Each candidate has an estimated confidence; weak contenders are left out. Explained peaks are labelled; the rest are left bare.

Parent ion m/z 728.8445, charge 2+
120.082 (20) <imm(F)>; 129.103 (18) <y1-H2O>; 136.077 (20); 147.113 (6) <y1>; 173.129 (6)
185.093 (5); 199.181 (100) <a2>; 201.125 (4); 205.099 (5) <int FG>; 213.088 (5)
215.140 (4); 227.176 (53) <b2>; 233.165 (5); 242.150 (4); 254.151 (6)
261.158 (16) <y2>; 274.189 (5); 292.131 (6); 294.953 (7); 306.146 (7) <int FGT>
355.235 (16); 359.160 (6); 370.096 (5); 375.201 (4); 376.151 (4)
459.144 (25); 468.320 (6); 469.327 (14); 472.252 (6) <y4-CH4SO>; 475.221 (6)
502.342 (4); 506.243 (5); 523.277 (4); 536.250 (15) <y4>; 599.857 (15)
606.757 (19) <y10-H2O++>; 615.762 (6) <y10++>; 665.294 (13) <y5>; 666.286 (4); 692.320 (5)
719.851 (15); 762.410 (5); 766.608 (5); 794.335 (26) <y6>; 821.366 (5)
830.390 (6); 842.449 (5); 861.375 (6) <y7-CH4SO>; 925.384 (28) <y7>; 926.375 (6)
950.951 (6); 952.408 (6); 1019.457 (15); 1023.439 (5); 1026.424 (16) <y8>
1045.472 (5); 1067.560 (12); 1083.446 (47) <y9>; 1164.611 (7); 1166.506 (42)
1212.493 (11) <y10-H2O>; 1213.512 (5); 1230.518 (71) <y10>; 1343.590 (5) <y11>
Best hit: IIFGTMEEM(+15.99)QNK - 99%
Calculated mass: 1455.6738 Da | Precursor error: +0.5 ppm | Protein: Very-long-chain (3R)-3-hydroxyacyl-CoA dehydratase 3 (HACD3, Q9P035) | Position in protein: 230-241 | Protein's organism: Homo sapiens | Precursor neutral mass: 1455.674 Da | Residues the ladder does not order: M9-Q10

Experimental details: The sample material stems from Homo sapiens. For these spectra the fragmentation method was HCD.